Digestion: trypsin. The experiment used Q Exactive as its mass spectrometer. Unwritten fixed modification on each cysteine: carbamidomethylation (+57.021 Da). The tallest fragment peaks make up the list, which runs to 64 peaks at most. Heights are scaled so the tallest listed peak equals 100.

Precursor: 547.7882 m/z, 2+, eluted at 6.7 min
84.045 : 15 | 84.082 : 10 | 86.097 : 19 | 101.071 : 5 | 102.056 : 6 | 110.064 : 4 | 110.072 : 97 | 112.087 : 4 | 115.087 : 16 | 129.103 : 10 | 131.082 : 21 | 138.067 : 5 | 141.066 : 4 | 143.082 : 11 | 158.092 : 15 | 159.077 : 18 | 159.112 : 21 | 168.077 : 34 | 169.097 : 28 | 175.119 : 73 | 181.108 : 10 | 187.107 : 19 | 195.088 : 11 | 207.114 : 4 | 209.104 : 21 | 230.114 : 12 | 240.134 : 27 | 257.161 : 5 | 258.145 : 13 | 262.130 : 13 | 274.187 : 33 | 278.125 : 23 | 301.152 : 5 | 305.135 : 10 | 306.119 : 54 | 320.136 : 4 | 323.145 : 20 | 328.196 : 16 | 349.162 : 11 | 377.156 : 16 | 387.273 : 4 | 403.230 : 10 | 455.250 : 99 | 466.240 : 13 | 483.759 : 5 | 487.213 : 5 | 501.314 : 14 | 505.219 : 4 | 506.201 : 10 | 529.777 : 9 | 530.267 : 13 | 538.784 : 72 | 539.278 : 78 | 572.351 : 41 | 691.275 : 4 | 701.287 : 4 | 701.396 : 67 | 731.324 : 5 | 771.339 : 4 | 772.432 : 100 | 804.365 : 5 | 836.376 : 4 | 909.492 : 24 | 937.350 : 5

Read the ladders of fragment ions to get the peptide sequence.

Precursor at m/z 547.7882 and 2+, hence neutral mass 1093.562 Da.

y ladder (C-terminus first), start = water + proton (19.018):
y1 175.119: +156.101 = R
y2 274.187: +99.068 = V
y3 387.273: +113.086 = L/I
y4 501.314: +114.041 = N
y5 572.351: +71.037 = A
y6 701.396: +129.045 = E
y7 772.432: +71.036 = A
y8 909.492: +137.060 = H
From the end of the y ladder to the whole peptide (MH+): 185.08 = a gap that could be A + N, or G + Q

Putting the steps together: [185.08]HAEANLVR. This is not a full sequence. L is written for L/I.

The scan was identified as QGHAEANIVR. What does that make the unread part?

185.08 Da is QG, whose residues add up to 185.080.
Whole peptide: calculated 1093.563 Da, measured 1093.562.

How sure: firm, 99%
Fragment annotation:
ion	m/z
y1	175.119
y2	274.187
y3	387.273
y4	501.314
y5	572.351
y6	701.396
y7	772.432
y8	909.492
y8++	455.250
y9++	483.759
b3	323.145
y2-NH3	257.161
b2-H2O	168.077
b3-H2O	305.135
b3-NH3	306.119
b4-NH3	377.156
b5-H2O	505.219
b5-NH3	506.201
b7-NH3	691.275
b8-NH3	804.365
a1	101.071
a2	158.092
precursor-H2O++	538.784
precursor-NH3++	539.278
int. HA-CO	181.108
int. GH	195.088
int. HA	209.104
Imm-E-H2O	84.045
Imm-L/I	86.097
Imm-E	102.056
Imm-H	110.072
Imm-R-NH3	112.087